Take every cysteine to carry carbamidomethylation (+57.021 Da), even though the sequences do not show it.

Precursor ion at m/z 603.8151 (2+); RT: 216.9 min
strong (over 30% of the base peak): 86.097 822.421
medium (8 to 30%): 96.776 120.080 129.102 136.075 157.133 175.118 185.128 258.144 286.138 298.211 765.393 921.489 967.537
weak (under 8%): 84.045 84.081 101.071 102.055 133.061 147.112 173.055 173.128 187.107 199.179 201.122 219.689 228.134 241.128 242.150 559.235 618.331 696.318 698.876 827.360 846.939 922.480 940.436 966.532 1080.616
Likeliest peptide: DGLVGFGWLSR
Probability correct: 99%
Calculated monoisotopic mass: 1205.6193 Da | Share of listed intensity explained: 60% | Bonds covered: 6 of 10 | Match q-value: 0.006 | Observed mass: 1205.616 Da | Order taken from the database: D1-G2, G7-S10
Interpreted peaks: 86.097 [imm(L/I)] | 822.421 [y7] | 286.138 [b3] | 120.080 [imm(F)] | 921.489 [y8] | 175.118 [y1] | 258.144 [a3] | 765.393 [y6] | 173.128 [LS-CO internal] | 201.122 [LS internal] | 618.331 [y5] | 173.055 [b2]

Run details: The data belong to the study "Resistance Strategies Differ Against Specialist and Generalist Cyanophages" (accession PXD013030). Sample details: organism: Synechococcus; treatment: cyanophage infection. The protein sample was treated with trypsin for digestion. For these measurements the instrument was Q Exactive and fragmentation was done by HCD.